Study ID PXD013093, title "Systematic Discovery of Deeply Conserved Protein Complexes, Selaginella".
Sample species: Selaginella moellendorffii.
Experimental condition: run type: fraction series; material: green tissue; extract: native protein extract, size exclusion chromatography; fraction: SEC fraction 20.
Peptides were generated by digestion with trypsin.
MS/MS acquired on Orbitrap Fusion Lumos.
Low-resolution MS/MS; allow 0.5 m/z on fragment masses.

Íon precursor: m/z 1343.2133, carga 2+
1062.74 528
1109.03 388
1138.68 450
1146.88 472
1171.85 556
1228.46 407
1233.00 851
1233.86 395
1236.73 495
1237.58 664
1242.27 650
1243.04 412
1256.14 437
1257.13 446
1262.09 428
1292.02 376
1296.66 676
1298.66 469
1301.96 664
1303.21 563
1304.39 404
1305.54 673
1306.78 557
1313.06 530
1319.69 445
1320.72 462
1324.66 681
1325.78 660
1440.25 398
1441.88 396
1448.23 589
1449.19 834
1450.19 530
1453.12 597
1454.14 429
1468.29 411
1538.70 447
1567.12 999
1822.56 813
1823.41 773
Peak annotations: 1062.74 = y(10); 1233.00 = y(12); 1453.12 = y(14); 1567.12 = y(15)
Putative IDs:
1) FFEVVGITLLNGYGLTESSPVVSTR, probability 60%
2) something unlisted, probability 40%
Observed mass: 2684.412 Da